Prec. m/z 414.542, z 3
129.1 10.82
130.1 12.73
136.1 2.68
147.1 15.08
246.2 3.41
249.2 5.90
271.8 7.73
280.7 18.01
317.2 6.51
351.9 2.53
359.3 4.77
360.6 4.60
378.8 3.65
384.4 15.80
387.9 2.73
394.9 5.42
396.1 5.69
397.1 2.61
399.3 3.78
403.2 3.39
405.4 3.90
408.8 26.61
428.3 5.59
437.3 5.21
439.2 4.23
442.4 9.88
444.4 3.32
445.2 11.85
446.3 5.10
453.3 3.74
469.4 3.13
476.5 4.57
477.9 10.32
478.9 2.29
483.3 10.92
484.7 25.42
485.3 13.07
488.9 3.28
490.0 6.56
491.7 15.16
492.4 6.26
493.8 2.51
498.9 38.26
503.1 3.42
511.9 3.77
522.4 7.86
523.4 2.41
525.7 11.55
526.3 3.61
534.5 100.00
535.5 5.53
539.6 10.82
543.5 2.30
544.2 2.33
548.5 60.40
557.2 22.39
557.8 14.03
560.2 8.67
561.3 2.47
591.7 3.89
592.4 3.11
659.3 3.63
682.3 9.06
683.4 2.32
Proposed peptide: RC[Carbamidomethyl]KDC[Carbamidomethyl]YLVK [almost certain, 99%]
Modified residues: carbamidomethylation on C2 and carbamidomethylation on C5
Calculated monoisotopic mass: 1240.6056 Da
Share of listed intensity explained: 56%
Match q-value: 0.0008
Peaks accounted for: 534.5 [y8-H2O^2+] | 548.5 [b8^2+] | 498.9 [b7^2+] | 408.8 [parent-H2O^3+] | 280.7 [b4^2+] | 147.1 [y1] | 130.1 [y1-NH3] | 445.2 [b3] | 129.1 [y1-H2O or a1] | 442.4 [b6^2+] | 682.3 [y5] | 560.2 [b4] | 522.4 [y4] | 317.2 [b2] | 359.3 [y3] | 399.3 [y6^2+] | 246.2 [y2] | 136.1 [imm. Y] | 561.3 [b4 iso1] | 523.4 [y4 iso1] | 683.4 [y5 iso1]

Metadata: Sample conditions: run type: standard; material: synthetic tryptic peptide pool. Peptides were fragmented with CID and the spectra were recorded on Orbitrap Fusion ETD. Fragment m/z values are accurate only to about 0.5. No biological sample was used; the peptides were synthesised.